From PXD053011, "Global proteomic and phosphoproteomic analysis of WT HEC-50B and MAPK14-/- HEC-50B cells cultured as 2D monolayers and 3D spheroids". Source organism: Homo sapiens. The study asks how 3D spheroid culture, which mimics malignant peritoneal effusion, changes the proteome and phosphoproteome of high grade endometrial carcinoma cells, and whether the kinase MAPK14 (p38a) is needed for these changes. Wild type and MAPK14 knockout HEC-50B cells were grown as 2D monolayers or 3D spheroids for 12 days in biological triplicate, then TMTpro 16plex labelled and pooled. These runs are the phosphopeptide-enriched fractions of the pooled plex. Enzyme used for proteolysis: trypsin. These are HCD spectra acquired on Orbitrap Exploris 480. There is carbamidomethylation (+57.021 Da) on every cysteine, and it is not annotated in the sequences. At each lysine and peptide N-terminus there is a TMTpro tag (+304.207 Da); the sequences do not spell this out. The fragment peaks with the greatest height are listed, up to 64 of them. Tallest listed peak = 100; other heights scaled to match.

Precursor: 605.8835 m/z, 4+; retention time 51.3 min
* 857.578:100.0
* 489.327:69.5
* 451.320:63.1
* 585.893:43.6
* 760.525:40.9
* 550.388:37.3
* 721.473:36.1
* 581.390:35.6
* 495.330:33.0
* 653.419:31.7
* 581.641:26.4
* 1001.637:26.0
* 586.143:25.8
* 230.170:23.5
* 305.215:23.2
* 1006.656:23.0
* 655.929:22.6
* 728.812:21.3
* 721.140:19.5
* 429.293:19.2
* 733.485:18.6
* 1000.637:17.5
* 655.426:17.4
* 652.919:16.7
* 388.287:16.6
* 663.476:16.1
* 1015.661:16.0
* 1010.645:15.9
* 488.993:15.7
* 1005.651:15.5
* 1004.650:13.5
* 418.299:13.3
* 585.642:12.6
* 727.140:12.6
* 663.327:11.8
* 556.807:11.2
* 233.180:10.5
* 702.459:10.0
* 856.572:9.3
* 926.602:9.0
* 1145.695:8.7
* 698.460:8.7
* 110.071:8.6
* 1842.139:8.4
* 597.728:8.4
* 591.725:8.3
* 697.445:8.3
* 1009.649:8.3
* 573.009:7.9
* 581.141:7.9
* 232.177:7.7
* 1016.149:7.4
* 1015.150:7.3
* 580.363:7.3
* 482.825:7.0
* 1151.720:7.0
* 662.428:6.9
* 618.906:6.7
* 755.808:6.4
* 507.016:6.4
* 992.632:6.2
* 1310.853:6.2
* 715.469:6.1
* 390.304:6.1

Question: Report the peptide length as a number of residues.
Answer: A total of 10 residues.

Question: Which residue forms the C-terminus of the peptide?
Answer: Lysine [K].

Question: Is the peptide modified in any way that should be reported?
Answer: Yes, phosphorylation on S5.

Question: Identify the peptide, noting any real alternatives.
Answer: LNKKS[+79.9663]PPLVK [firm]

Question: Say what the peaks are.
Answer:
whole tag 305.215
a1 390.304
b1 418.299
y5(2+) 429.293
y1 451.320
b3(2+) 482.825
y2 550.388
parent-98(4+) 581.390
parent-98(4+) 13C 581.641
y3 663.476
b5-98(2+) 733.485
y4 760.525
y5 857.578
y6-98 926.602

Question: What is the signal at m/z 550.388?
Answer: At m/z 550.388: y2, corresponding to the last 2 residues (VK), charge 1+.

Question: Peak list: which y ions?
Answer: y1, y2, y3, y4 and y5.